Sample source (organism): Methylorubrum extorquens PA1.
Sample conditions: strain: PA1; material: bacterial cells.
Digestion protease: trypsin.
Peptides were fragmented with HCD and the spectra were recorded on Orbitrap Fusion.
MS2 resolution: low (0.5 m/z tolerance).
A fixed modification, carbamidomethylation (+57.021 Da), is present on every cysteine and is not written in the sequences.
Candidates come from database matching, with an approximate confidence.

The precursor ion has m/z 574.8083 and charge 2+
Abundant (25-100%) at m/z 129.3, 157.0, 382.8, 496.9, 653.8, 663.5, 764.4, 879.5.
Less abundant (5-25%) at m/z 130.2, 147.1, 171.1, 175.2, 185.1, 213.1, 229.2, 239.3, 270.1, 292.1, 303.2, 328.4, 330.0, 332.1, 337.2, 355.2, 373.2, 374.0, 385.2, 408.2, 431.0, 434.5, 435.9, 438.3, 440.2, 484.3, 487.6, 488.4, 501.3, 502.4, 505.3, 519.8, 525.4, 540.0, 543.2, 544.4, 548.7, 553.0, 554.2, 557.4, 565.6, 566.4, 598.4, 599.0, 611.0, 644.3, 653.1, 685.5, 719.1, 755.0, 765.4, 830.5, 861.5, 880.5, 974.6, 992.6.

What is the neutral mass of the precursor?
Neutral mass = 2 × (m/z − 1.00728) = 1147.602 Da.

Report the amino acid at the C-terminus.
That is arginine (R).

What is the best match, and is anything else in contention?
GVLDTSAAMKR
Confidence: 99%

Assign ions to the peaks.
[(496.9, "y9++"), (129.3, "a2"), (382.8, "y7++"), (879.5, "y8"), (663.5, "y6"), (157.0, "b2"), (764.4, "y7"), (505.3, "y4"), (992.6, "y9"), (880.5, "y8 isotope"), (434.5, "y3"), (765.4, "y7 isotope"), (385.2, "b4"), (175.2, "y1"), (644.3, "b7"), (974.6, "b10 or y9-H2O"), (270.1, "b3"), (303.2, "y2"), (861.5, "y8-H2O")]

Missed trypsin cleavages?
It contains 1, located after K10.